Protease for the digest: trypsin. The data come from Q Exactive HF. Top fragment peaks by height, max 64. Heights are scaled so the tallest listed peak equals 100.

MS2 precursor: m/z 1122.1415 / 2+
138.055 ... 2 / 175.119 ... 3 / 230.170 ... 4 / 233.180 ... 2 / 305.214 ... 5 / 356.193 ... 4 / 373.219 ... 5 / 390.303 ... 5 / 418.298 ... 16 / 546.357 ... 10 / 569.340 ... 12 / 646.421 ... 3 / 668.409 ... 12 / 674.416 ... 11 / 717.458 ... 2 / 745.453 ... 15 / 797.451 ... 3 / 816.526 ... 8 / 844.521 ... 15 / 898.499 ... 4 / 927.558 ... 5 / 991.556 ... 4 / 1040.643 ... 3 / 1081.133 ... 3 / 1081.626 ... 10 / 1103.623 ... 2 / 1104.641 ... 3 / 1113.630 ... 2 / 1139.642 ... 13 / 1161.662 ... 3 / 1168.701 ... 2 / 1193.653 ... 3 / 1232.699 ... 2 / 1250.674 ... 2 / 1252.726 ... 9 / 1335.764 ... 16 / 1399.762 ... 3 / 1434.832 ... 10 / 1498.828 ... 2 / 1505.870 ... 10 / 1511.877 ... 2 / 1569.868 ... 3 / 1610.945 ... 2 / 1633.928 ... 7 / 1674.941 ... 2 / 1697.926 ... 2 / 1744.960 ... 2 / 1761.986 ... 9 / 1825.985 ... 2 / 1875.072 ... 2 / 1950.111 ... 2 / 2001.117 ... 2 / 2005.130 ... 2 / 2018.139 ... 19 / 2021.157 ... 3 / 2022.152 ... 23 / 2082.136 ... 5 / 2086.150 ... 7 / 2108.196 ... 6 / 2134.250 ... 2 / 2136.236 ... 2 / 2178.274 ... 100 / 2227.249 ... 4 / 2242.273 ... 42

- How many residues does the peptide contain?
  Its length is 18 residues.

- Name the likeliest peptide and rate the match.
  (tmtpro)-LQQAVM(ox)LGALTEVPVPTR (prob. 99%)

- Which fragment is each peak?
  175.119 -> y1, 373.219 -> y3, 569.340 -> y5, 668.409 -> y6, 797.451 -> y7, 898.499 -> y8, 1139.642 -> y11, 1252.726 -> y12, 1399.762 -> y13, 1498.828 -> y14, 1569.868 -> y15, 1697.926 -> y16, 1825.985 -> y17, 418.298 -> b1, 546.357 -> b2, 674.416 -> b3, 745.453 -> b4, 844.521 -> b5, 991.556 -> b6, 1104.641 -> b7, 1161.662 -> b8, 1232.699 -> b9, 1674.941 -> b13, 356.193 -> y3-NH3, 1335.764 -> y13-CH4SO, 1434.832 -> y14-CH4SO, 1505.870 -> y15-CH4SO, 1633.928 -> y16-CH4SO, 1761.986 -> y17-CH4SO, 927.558 -> b6-CH4SO, 1040.643 -> b7-CH4SO, 1168.701 -> b9-CH4SO, 1511.877 -> b12-CH4SO, 1610.945 -> b13-CH4SO, 1950.111 -> b16-H2O, 390.303 -> a1, 646.421 -> a3, 717.458 -> a4, 816.526 -> a5, 1113.630 -> precursor-NH3(2+), 305.214 -> cleaved tag

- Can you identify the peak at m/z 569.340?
  Assignment for m/z 569.340: y5, i.e. the last 5 residues (PVPTR), charge 1+.

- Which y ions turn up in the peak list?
  y1, y3, y5, y6, y7, y8, y11, y12, y13, y14, y15, y16 and y17.

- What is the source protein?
  Electrogenic sodium bicarbonate cotransporter 1 (Slc4a4, Q9JI66), residues 305 to 322 (shared; other genes: 1).